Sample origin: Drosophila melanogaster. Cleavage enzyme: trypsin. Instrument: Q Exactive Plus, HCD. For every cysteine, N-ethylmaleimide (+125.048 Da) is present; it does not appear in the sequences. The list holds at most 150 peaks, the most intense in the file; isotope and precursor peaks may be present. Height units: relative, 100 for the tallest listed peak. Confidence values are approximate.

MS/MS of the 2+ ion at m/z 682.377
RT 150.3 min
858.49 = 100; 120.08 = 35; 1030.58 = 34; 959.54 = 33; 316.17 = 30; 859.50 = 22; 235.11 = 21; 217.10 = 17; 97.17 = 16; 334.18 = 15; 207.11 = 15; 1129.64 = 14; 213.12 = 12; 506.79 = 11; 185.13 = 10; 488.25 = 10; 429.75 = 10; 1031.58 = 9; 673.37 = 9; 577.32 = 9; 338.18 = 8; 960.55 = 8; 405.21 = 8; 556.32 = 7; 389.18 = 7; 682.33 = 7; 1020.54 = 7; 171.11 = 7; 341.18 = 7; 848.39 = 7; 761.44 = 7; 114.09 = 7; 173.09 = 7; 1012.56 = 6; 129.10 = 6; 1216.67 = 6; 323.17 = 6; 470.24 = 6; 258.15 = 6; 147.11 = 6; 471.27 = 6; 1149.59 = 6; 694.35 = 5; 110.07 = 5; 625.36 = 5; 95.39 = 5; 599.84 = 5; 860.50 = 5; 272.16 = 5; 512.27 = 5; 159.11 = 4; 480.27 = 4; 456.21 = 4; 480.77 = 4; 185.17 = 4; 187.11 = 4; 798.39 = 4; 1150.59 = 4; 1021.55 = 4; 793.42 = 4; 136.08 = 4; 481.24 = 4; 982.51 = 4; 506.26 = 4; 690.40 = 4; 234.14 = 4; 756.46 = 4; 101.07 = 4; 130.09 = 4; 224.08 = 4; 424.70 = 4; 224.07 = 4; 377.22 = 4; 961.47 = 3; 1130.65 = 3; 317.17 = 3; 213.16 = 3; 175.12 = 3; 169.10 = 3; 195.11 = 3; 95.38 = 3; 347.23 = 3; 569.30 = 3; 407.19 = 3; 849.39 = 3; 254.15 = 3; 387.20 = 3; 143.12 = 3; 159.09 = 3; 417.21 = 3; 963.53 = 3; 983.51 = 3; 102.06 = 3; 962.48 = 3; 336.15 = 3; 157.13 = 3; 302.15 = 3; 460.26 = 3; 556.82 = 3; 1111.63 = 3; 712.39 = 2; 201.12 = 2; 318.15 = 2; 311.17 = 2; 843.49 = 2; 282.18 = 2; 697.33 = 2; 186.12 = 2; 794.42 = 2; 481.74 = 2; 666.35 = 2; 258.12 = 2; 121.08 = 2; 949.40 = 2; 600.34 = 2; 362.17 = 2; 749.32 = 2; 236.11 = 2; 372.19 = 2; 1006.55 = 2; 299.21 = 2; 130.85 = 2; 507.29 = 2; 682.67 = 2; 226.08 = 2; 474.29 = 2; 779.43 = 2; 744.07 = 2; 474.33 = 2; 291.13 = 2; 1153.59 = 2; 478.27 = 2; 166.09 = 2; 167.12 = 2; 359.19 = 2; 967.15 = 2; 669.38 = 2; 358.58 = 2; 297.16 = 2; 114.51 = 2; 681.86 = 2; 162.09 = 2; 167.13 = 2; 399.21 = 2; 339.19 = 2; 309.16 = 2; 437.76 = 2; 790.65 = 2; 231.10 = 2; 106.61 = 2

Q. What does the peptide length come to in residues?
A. 13 residues long.

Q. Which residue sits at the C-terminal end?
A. Lysine, i.e. K.

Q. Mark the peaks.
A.
147.11	y1 +K
234.14	y2 +S
347.23	y3 +L
577.32	y5 +TE
690.40	y6 +I
761.44	y7 +A
858.49	y8 +P
429.75	y8++
959.54	y9 +T
480.27	y9++
1030.58	y10 +A
1129.64	y11 +V
1216.67	y12 +S
235.11	b2 +FS
334.18	b3 +V
405.21	b4 +A
506.26	b5 +T
129.10	y1-H2O
130.09	y1-NH3
471.27	y9-H2O++
1012.56	y10-H2O
506.79	y10-H2O++
1111.63	y11-H2O
556.32	y11-H2O++
599.84	y12-H2O++
217.10	b2-H2O
316.17	b3-H2O
387.20	b4-H2O
488.25	b5-H2O
207.11	a2
377.22	a4
478.27	a5
673.37	p-H2O++
143.12	internal VA-CO
157.13	internal AI-CO
159.11	internal SV-CO
169.10	internal PA
171.11	internal VA
173.09	internal AT
185.13	internal AI
187.11	internal SV
201.12	internal LS
231.10	internal TE
254.15	internal VAT-H2O
258.15	internal SVA
272.16	internal VAT
282.18	internal PAI
341.18	internal ATPA
359.19	internal SVAT
512.27	internal PAITE
625.36	internal PAITEL
102.06	imm E
120.08	imm F
121.08	imm F M+1
236.11	b2 M+1
317.17	b3-H2O M+1
480.77	y9++ M+1
507.29	y10-H2O++ M+1
556.82	y11-H2O++ M+1
600.34	y12-H2O++ M+1
859.50	y8 M+1
860.50	y8 M+2
960.55	y9 M+1
1031.58	y10 M+1
1130.65	y11 M+1

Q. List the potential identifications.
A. FSVATPAITELSK (firm)

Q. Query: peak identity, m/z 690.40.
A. m/z 690.40 is assigned as y6, that is, the last 6 residues (ITELSK), charge 1+.

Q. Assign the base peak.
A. m/z: 858.49 | Ion: y8 | Description: the last 8 residues (PAITELSK), charge 1+

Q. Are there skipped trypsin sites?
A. No missed sites.

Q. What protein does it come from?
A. Proteasome-associated protein ECM29 homolog (CG8858, Q9V677), residues 244 to 256.